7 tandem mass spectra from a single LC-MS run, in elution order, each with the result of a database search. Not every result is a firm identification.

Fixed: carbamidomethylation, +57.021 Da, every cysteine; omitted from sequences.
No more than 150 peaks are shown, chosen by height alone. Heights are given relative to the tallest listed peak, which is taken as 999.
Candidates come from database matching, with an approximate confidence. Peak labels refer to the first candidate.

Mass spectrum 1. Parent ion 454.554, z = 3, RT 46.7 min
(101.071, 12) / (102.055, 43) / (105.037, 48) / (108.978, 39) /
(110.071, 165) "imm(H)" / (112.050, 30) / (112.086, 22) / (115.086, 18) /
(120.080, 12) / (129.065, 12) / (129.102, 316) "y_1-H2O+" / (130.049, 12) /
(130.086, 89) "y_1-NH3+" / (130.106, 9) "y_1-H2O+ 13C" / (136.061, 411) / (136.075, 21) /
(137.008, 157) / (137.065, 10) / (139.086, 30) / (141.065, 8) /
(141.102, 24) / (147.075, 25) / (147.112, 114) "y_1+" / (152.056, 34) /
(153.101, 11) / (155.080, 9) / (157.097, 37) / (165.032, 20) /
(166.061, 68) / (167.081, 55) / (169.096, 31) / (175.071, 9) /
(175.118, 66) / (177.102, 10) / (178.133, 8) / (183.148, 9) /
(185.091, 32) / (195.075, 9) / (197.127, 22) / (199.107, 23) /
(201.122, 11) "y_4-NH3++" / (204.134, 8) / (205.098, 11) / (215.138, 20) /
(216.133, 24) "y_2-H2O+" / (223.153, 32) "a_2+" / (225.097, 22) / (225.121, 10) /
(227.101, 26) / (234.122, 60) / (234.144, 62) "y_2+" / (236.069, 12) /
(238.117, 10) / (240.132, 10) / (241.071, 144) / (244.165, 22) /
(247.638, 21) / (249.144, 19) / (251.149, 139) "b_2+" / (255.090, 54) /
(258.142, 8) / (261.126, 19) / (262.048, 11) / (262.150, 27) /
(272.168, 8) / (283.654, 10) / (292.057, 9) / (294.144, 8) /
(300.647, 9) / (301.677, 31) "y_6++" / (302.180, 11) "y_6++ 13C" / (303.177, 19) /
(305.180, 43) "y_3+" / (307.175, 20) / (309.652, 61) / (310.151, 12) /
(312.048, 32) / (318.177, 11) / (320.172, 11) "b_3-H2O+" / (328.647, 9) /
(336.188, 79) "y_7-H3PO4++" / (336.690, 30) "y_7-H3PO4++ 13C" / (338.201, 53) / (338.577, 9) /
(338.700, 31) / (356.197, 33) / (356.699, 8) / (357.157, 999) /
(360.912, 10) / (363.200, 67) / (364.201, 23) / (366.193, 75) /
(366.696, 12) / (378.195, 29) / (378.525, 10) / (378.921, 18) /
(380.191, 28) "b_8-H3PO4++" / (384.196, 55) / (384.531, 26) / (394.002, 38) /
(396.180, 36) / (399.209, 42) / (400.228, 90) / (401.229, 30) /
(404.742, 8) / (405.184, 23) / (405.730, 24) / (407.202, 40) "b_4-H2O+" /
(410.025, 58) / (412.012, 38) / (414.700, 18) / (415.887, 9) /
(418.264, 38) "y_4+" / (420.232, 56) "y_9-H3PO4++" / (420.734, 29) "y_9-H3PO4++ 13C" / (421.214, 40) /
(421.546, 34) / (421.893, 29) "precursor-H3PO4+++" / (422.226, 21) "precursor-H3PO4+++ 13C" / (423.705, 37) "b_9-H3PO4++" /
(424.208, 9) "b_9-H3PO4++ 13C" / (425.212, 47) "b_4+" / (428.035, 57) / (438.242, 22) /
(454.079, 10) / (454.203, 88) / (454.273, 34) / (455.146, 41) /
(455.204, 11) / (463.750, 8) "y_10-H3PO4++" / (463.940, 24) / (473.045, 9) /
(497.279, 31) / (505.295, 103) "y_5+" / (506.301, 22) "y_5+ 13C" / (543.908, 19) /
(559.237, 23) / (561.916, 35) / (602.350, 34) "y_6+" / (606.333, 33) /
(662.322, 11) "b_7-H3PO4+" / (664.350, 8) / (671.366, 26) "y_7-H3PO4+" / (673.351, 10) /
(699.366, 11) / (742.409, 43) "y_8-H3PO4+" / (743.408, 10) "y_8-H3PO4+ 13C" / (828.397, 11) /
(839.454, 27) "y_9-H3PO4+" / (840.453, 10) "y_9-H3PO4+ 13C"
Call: LHSSPAS(+79.97)PSLASK
Match probability: 99%
Other contenders: -
PTMs: phosphorylation on S7
Cleavages seen: 8 of 12

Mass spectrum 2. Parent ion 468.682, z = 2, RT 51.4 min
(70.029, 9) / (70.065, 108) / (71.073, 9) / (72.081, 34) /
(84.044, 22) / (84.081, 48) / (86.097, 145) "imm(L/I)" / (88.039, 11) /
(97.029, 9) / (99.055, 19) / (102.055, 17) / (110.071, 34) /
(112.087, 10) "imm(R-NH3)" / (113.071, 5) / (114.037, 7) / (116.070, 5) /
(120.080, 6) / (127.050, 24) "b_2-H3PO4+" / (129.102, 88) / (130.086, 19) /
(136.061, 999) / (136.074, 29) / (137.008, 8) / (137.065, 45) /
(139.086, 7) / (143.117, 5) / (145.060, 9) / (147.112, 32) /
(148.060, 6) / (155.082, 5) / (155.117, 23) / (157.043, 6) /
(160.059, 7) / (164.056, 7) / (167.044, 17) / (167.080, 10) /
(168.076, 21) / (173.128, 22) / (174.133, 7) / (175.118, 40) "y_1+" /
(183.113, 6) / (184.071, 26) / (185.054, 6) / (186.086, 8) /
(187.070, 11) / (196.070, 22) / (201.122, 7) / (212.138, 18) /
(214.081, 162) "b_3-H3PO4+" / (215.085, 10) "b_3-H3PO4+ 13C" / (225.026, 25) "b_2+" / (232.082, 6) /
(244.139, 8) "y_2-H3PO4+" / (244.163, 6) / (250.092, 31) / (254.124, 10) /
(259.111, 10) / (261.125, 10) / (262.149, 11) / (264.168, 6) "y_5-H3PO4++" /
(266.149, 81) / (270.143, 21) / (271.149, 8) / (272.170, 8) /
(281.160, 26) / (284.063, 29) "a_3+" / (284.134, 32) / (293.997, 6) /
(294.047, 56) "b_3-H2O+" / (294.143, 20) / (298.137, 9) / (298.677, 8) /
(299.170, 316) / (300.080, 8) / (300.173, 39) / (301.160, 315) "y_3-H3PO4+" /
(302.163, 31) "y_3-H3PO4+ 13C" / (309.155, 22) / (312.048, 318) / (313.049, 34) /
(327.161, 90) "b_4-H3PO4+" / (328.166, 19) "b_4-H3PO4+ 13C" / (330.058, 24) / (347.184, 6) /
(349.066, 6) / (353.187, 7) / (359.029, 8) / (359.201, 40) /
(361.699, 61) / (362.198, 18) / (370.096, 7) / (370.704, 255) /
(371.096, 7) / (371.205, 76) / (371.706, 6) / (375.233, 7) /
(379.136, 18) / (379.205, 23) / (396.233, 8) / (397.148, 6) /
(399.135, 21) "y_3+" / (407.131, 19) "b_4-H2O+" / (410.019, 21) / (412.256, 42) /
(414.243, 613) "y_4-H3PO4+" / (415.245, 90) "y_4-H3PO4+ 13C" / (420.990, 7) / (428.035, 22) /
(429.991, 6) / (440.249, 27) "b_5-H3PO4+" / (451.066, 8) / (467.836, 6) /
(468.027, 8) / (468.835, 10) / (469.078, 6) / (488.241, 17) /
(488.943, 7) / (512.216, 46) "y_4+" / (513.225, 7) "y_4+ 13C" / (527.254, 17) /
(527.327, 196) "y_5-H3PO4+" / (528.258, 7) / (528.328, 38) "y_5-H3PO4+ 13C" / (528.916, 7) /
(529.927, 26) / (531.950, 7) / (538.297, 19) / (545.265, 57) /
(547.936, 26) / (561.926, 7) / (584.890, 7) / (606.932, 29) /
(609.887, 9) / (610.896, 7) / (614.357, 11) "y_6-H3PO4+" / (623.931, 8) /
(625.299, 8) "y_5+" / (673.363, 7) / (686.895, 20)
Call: S(+79.97)GSIIGS(+79.97)R
Match probability: 98%
Other contenders: -
PTMs: phosphorylation on S1 and phosphorylation on S7
Cleavages seen: 5 of 7

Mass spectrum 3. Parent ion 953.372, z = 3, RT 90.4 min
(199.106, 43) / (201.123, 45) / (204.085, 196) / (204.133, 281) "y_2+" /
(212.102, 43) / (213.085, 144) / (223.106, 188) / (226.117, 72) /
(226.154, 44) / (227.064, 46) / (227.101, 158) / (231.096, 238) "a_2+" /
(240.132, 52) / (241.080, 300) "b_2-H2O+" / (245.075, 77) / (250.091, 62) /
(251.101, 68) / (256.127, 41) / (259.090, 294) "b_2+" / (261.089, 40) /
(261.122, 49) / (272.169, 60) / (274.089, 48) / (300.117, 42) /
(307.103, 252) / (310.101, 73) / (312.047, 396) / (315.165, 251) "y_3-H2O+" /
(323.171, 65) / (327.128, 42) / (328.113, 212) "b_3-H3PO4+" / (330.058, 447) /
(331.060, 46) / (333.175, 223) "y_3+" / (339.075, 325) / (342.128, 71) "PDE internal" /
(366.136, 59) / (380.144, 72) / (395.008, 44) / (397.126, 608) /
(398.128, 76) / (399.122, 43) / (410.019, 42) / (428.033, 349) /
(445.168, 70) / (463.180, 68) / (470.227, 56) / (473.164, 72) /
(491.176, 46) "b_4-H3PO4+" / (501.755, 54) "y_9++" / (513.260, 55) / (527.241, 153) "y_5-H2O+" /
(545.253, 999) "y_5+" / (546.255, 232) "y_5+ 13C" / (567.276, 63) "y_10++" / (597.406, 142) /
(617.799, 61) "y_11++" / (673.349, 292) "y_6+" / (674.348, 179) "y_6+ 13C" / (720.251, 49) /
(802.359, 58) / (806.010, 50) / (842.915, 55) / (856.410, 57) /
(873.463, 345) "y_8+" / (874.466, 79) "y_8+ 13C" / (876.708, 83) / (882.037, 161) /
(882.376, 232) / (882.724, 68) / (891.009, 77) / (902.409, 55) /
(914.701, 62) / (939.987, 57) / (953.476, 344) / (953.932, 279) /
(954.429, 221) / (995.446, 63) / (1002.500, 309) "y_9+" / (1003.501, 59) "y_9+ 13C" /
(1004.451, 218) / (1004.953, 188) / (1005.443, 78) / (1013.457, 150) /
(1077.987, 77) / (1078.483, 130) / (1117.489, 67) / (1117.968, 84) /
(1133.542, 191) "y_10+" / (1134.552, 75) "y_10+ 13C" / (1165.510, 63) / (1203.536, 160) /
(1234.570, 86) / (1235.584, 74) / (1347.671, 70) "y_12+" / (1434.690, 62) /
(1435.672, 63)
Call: EES(+79.97)YES(+79.97)SGEHESLTMESLKPDEGK
Match probability: 35%
Other contenders: EESYES(+79.97)S(+79.97)GEHESLTMESLKPDEGK, 30%; EES(+79.97)YESS(+79.97)GEHESLTMESLKPDEGK, 20%; another sequence or form, 15%
The site of the modification is ambiguous.

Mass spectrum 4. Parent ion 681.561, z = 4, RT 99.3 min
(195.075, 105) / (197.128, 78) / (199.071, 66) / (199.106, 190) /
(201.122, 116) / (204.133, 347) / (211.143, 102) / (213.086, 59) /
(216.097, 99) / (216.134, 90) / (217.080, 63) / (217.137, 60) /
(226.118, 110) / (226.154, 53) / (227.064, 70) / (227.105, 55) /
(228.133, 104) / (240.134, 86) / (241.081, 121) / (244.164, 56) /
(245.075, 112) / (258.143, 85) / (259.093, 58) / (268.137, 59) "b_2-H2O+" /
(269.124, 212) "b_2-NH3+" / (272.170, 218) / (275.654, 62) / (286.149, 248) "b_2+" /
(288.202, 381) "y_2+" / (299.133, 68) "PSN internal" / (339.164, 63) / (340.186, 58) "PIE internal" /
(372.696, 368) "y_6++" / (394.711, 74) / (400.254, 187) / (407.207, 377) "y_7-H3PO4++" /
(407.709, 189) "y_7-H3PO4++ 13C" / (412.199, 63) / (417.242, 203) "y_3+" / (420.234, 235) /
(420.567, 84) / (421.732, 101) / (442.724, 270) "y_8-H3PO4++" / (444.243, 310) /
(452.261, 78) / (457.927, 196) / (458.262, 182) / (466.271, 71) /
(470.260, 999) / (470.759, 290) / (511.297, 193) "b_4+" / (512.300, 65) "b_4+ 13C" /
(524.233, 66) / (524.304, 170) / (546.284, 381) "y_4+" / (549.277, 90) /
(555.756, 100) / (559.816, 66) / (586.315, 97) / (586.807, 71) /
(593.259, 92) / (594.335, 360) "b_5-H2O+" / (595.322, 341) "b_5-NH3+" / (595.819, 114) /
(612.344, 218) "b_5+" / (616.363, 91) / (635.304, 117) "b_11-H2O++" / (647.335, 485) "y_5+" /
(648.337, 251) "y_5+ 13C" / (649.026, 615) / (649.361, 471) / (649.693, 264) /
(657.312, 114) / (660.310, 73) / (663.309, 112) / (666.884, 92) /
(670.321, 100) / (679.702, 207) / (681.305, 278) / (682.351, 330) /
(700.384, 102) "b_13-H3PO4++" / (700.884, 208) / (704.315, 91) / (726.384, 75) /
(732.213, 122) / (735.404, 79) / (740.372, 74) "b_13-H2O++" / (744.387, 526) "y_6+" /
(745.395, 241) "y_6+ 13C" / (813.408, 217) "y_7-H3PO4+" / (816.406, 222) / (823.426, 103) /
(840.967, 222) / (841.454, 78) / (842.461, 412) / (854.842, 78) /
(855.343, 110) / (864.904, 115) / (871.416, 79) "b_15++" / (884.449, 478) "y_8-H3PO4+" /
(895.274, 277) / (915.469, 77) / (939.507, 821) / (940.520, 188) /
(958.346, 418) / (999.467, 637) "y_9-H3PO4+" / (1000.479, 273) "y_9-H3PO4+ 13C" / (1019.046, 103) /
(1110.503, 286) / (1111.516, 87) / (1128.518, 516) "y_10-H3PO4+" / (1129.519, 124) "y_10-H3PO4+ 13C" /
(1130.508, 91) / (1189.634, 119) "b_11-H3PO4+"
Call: ERPKTPPSNLS(+79.97)PIEDAS(+79.97)PTEELR
Match probability: 55%
Other contenders: ERPKTPPS(+79.97)NLSPIEDAS(+79.97)PTEELR, 40%; ERPKT(+79.97)PPSNLSPIEDAS(+79.97)PTEELR, 5%
The site of the modification is ambiguous.

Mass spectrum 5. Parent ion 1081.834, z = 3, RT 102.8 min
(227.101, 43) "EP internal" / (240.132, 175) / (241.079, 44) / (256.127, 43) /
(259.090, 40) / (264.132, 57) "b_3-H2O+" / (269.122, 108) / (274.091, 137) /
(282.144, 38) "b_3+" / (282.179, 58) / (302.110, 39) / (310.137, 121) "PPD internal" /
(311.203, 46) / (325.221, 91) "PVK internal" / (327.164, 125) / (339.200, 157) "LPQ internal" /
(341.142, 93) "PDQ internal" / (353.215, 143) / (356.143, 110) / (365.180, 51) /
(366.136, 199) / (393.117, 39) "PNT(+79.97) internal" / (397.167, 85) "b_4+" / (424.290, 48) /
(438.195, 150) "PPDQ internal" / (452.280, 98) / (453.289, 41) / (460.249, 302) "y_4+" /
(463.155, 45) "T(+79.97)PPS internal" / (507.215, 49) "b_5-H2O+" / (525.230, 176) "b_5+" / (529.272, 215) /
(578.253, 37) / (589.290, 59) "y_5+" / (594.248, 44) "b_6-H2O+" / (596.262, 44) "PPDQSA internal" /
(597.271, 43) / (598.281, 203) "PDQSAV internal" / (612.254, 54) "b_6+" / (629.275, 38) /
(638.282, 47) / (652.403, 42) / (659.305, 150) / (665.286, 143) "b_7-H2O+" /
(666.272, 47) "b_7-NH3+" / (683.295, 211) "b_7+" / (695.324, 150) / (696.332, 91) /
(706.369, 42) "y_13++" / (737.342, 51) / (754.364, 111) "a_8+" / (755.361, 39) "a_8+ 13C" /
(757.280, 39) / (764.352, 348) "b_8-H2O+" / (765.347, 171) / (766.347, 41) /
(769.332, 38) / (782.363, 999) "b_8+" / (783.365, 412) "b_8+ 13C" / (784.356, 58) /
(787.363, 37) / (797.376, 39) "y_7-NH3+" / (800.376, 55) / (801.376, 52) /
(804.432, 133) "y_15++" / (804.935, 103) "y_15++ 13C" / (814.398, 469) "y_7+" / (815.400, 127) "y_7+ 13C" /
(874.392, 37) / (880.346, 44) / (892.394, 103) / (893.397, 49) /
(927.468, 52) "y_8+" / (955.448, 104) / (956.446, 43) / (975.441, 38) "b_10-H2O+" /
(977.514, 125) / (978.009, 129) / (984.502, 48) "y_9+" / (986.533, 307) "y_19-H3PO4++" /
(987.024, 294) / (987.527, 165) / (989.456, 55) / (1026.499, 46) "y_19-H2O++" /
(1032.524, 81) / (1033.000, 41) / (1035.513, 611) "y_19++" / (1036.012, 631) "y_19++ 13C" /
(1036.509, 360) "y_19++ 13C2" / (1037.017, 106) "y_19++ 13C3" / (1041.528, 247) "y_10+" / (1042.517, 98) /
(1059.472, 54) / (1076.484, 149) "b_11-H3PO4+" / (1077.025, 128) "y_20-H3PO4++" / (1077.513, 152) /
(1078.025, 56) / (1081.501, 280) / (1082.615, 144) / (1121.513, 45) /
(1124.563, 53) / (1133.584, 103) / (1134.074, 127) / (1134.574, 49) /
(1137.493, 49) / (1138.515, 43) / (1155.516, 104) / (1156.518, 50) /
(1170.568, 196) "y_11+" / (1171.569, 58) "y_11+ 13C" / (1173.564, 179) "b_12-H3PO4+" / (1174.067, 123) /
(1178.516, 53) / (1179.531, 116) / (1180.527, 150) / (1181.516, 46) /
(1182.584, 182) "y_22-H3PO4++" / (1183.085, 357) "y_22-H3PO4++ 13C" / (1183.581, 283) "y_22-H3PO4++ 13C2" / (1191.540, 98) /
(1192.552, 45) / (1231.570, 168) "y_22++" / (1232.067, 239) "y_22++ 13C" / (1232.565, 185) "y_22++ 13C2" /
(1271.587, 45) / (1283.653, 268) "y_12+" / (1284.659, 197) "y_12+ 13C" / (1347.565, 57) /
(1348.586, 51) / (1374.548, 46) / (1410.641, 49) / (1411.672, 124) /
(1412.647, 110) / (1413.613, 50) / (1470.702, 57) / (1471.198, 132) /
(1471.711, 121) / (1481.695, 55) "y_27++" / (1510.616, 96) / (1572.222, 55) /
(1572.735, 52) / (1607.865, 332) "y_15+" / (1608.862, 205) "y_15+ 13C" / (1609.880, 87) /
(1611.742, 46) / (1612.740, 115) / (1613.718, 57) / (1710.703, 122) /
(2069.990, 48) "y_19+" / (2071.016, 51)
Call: SPPDQSAVPNT(+79.97)PPST(+79.97)PVKLEGGLPQEPTSR
Match probability: 60%
Other contenders: SPPDQSAVPNT(+79.97)PPS(+79.97)TPVKLEGGLPQEPTSR, 40%
The site of the modification is ambiguous.

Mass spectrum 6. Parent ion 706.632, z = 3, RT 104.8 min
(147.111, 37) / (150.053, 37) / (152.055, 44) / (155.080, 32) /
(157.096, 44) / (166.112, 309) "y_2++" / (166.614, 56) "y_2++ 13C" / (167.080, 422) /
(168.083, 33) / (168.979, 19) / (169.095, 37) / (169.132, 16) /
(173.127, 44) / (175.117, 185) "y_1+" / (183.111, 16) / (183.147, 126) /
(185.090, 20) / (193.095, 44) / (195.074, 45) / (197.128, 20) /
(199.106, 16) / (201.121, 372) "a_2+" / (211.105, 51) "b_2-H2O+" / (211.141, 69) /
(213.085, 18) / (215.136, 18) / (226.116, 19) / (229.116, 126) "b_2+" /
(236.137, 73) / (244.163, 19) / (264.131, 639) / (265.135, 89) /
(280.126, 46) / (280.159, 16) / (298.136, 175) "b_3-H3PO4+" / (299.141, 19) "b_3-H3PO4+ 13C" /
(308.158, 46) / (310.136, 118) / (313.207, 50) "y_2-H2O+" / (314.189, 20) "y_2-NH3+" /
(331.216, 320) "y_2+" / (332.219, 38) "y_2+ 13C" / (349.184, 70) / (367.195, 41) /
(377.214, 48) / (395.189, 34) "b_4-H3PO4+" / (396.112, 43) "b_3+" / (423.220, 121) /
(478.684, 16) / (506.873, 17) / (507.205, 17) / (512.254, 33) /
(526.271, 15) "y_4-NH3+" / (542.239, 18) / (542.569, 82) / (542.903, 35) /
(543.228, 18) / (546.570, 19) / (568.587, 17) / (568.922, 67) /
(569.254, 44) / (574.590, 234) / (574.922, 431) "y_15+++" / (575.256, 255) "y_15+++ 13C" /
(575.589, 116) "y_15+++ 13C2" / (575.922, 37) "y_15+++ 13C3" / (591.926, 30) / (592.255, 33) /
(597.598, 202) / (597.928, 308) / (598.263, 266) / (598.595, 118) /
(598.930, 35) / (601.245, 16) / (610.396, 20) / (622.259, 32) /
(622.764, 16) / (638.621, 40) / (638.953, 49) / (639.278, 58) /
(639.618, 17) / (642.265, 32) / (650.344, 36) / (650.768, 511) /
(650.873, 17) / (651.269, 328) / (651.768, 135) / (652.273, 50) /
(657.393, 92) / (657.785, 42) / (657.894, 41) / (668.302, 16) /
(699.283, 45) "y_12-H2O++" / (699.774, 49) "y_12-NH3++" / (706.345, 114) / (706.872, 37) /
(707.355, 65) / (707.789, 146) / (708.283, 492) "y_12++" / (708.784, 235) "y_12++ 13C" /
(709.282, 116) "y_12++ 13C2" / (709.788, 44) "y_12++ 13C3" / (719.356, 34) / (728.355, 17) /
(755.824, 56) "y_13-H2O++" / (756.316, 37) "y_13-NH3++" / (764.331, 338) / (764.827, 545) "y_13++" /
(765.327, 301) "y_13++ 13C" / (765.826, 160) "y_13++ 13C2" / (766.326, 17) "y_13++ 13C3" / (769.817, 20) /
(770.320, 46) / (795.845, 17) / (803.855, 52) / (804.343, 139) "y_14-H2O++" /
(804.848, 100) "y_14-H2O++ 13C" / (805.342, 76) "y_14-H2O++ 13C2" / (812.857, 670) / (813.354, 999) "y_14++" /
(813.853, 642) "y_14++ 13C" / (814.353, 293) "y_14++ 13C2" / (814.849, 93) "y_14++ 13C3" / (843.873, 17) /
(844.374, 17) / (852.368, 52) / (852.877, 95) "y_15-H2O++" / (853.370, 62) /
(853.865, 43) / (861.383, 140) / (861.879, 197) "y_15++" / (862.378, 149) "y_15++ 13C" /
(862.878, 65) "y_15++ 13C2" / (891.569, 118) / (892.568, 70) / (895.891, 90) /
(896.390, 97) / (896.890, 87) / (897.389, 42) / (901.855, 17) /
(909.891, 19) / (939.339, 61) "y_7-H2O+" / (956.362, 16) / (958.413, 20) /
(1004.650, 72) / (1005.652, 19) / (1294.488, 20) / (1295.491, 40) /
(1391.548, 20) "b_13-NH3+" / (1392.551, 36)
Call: DLS(+79.97)PPLNGSTVSCS(+79.97)PDRR
Match probability: 70%
Other contenders: DLS(+79.97)PPLNGSTVS(+79.97)CSPDRR, 10%; another sequence or form, 20%
The site of the modification is ambiguous.

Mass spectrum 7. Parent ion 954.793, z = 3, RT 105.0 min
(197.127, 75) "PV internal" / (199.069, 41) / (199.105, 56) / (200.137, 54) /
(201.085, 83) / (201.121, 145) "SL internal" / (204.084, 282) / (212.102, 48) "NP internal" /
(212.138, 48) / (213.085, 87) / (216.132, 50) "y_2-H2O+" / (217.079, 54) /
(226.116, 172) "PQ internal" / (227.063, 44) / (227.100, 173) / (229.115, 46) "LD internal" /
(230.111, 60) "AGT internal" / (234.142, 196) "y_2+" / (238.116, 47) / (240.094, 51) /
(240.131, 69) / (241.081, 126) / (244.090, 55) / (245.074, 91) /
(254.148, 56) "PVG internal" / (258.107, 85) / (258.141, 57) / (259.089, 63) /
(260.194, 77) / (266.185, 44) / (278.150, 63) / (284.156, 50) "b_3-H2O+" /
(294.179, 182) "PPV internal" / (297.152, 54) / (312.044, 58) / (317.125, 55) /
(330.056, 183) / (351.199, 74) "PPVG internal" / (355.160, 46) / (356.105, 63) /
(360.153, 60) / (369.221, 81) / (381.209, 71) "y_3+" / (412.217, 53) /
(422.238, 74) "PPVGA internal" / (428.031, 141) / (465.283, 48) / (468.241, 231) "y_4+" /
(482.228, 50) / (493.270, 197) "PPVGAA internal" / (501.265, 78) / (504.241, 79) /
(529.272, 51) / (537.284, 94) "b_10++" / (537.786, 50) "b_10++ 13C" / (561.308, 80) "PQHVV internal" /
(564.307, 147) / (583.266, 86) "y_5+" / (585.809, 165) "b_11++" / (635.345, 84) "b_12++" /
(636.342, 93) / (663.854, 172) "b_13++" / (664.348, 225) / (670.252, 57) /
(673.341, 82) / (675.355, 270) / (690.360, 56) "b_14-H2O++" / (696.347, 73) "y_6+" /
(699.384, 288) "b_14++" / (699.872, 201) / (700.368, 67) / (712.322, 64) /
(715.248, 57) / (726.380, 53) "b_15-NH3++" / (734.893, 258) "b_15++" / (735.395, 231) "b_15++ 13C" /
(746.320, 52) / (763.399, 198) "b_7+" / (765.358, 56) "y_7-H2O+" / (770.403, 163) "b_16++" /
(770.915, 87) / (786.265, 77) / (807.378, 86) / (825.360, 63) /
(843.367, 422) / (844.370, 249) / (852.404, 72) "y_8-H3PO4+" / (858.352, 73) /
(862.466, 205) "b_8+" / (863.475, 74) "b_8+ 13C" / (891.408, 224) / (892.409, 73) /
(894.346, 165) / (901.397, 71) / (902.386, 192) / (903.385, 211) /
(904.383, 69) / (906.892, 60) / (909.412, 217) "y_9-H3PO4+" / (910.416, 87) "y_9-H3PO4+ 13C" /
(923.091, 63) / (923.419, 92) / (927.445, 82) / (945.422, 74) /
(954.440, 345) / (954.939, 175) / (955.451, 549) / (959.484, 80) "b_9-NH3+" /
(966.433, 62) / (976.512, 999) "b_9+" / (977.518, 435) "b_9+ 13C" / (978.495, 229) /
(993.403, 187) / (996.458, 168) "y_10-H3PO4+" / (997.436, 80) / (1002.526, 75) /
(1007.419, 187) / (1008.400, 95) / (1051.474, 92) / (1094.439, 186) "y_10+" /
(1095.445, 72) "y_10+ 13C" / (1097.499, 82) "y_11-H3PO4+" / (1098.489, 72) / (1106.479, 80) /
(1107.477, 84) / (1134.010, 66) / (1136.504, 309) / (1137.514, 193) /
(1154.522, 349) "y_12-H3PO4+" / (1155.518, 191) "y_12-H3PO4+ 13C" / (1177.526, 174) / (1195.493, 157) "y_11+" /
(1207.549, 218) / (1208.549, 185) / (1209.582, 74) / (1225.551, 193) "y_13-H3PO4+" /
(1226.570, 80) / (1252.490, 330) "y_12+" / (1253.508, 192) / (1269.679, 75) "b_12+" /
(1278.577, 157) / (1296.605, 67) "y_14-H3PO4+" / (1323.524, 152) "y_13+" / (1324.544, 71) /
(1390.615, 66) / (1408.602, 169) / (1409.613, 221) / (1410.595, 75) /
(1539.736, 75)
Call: TSLPQHVVNPPVGAAAAGTSGS(+79.97)SLDSFSK
Match probability: 55%
Other contenders: TSLPQHVVNPPVGAAAAGTSGSS(+79.97)LDSFSK, 35%
The site of the modification is ambiguous.

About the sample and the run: Species in the dataset: Macaca mulatta and Rattus norvegicus. Protease for the digest: trypsin. Acquired on Q Exactive.